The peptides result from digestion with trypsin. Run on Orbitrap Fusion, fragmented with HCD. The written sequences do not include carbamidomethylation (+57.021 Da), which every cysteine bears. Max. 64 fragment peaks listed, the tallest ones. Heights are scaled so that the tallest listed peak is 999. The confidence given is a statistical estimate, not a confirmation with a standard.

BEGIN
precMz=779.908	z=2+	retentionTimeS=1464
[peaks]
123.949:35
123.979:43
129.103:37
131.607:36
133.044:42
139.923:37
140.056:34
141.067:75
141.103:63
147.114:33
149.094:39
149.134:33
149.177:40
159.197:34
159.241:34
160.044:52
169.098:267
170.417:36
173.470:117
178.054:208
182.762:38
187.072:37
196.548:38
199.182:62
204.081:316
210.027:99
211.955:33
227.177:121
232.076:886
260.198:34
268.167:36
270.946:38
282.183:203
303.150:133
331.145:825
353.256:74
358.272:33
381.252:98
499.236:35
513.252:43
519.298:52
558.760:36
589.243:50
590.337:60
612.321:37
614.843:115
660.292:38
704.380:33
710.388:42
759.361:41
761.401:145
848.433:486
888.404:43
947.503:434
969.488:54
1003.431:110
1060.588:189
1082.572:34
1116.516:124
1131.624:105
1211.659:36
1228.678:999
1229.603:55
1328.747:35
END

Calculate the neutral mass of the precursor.
1557.801 Da, where the mass equals 2 times (m/z − 1.00728).

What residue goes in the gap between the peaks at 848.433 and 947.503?
The residue mass of valine (V) is 99.068, which matches the gap of 99.070.

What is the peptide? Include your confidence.
CAVPAIVSGNACVLK
P(correct): 0.99
Alternative assignments: nothing close

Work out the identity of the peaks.
y1-H2O	129.103
a1	133.044
int PA-CO	141.103
y1	147.114
int PA	169.098
a2	204.081
b2	232.076
y2	260.198
int AVP	268.167
int PAI	282.183
a3	303.150
b3	331.145
int VPAI	381.252
b5	499.236
y4	519.298
y5	590.337
b6	612.321
y12^2	614.843
y6	704.380
y7	761.401
y8	848.433
y9	947.503
b10	969.488
y10	1060.588
y11	1131.624
y12-NH3	1211.659
y12	1228.678